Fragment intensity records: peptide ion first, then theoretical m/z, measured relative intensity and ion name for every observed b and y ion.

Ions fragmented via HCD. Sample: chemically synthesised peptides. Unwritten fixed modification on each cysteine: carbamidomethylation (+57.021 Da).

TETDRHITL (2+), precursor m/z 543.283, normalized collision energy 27
132.102|47 <y(1)>;
231.098|348 <b(2)>;
233.150|647 <y(2)>;
332.145|19 <b(3)>;
346.234|26 <y(3)>;
370.670|445 <b(6)^2>;
427.212|603 <b(7)^2>;
428.238|175 <y(7)^2>;
447.172|23 <b(4)>;
477.736|959 <b(8)^2>;
483.293|26 <y(4)>;
492.759|97 <y(8)^2>;
603.273|93 <b(5)>;
639.394|99 <y(5)>;
740.332|999 <b(6)>;
754.421|107 <y(6)>;
853.416|639 <b(7)>;
855.468|686 <y(7)>;
954.464|36 <b(8)>;
984.511|58 <y(8)>

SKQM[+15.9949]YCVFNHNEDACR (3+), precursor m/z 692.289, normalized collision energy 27
175.119|152 <y(1)>;
216.134|800 <b(2)>;
335.150|69 <y(2)>;
344.193|276 <b(3)>;
406.187|474 <y(3)>;
407.665|69 <b(6)^2>;
451.183|487 <y(7)^2>;
491.228|75 <b(4)>;
508.204|162 <y(8)^2>;
521.214|192 <y(4)>;
581.738|297 <y(9)^2>;
631.273|243 <y(10)^2>;
650.256|346 <y(5)>;
654.292|57 <b(5)>;
656.284|274 <b(10)^2>;
711.288|547 <y(11)^2>;
713.306|193 <b(11)^2>;
764.299|754 <y(6)>;
777.827|75 <b(12)^2>;
792.820|716 <y(12)^2>;
814.322|64 <b(6)>;
835.340|328 <b(13)^2>;
866.337|677 <y(13)^2>;
870.859|88 <b(14)^2>;
901.358|384 <y(7)>;
930.367|999 <y(14)^2>;
950.874|55 <b(15)^2>;
1015.401|269 <y(8)>;
1060.459|68 <b(8)>;
1162.469|231 <y(9)>;
1174.502|140 <b(9)>;
1584.632|65 <y(12)>

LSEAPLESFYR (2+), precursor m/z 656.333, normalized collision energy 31
175.119|37 <y(1)>;
201.123|147 <b(2)>;
330.166|99 <b(3)>;
338.182|19 <y(2)>;
401.203|53 <b(4)>;
456.235|237 <y(7)^2>;
485.251|15 <y(3)>;
491.753|43 <y(8)^2>;
498.256|6 <b(5)>;
556.275|11 <y(9)^2>;
572.283|128 <y(4)>;
701.325|132 <y(5)>;
814.409|107 <y(6)>;
911.462|999 <y(7)>;
982.499|213 <y(8)>;
1111.542|143 <y(9)>;
1198.574|115 <y(10)>

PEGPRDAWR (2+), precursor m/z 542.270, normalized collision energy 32
175.119|510 <y(1)>;
227.103|93 <b(2)>;
284.124|33 <b(3)>;
400.712|43 <y(6)^2>;
429.222|999 <y(7)^2>;
432.235|317 <y(3)>;
455.214|37 <b(8)^2>;
493.744|49 <y(8)^2>;
537.278|32 <b(5)>;
547.262|52 <y(4)>;
652.305|196 <b(6)>;
723.342|40 <b(7)>;
800.416|26 <y(6)>;
857.438|25 <y(7)>;
909.421|138 <b(8)>

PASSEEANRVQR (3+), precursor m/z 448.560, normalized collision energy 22
169.097|191 <b(2)>;
256.129|35 <b(3)>;
372.217|58 <y(6)^2>;
436.738|49 <y(7)^2>;
501.260|38 <y(8)^2>;
544.776|123 <y(9)^2>;
585.281|24 <b(11)^2>;
588.292|999 <y(10)^2>;
623.810|691 <y(11)^2>